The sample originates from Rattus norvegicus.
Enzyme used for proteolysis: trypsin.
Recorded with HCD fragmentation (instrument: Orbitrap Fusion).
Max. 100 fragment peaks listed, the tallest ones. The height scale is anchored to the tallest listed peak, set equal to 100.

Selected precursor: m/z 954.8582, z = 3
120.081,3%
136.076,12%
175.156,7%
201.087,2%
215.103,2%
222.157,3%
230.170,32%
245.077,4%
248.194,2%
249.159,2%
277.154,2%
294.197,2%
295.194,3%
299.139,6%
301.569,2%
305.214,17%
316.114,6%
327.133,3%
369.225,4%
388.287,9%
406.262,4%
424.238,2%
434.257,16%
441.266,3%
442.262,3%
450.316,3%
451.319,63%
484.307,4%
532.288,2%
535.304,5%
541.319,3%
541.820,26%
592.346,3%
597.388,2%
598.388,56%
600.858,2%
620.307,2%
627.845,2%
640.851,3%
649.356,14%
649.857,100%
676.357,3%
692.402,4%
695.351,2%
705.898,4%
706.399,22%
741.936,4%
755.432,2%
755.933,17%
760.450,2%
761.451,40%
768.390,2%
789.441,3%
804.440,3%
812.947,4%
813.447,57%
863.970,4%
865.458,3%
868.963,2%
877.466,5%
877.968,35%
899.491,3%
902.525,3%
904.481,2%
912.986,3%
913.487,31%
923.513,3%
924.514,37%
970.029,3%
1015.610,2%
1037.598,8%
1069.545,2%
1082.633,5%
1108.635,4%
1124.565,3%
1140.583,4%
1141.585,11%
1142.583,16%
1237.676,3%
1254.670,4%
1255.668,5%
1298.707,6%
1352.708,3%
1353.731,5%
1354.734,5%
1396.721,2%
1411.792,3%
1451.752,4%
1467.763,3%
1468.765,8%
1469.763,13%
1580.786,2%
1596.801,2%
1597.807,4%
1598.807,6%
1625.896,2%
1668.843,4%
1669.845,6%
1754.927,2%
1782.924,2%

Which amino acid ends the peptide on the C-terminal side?
It is lysine (K).

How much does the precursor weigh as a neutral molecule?
2861.553 Da [(m/z − 1.00728) × 3].

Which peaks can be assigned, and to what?
| m/z | ion |
|---|---|
| 451.319 | y1 |
| 598.388 | y2 |
| 761.451 | y3 |
| 924.514 | y4 |
| 1037.598 | y5 |
| 1108.635 | y6 |
| 1237.676 | y7 |
| 1352.708 | y8 |
| 434.257 | b1 |
| 535.304 | b2 |
| 484.307 | b3++ |
| 1082.633 | b4 |
| 541.820 | b4++ |
| 592.346 | b5++ |
| 1298.707 | b6 |
| 649.857 | b6++ |
| 1411.792 | b7 |
| 706.399 | b7++ |
| 755.933 | b8++ |
| 1625.896 | b9 |
| 813.447 | b9++ |
| 1754.927 | b10 |
| 877.968 | b10++ |
| 913.487 | b11++ |
| 970.029 | b12++ |
| 640.851 | b6-H2O++ |
| 804.440 | b9-H2O++ |
| 868.963 | b10-H2O++ |
| 904.481 | b11-H2O++ |
| 406.262 | a1 |
| 201.087 | int(EA) |
| 215.103 | int(VD) |
| 245.077 | int(DE) |
| 249.159 | int(IY-CO) |
| 277.154 | int(IY) |
| 299.139 | int(YY-CO) |
| 316.114 | int(DEA) |
| 327.133 | int(YY) |
| 120.081 | immonium F |
| 136.076 | immonium Y |
| 305.214 | intact tag |

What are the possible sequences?
[+304.2071]-ETK[+304.2071]DTDIVDEAIYYFK[+304.2071] (very high, 99%)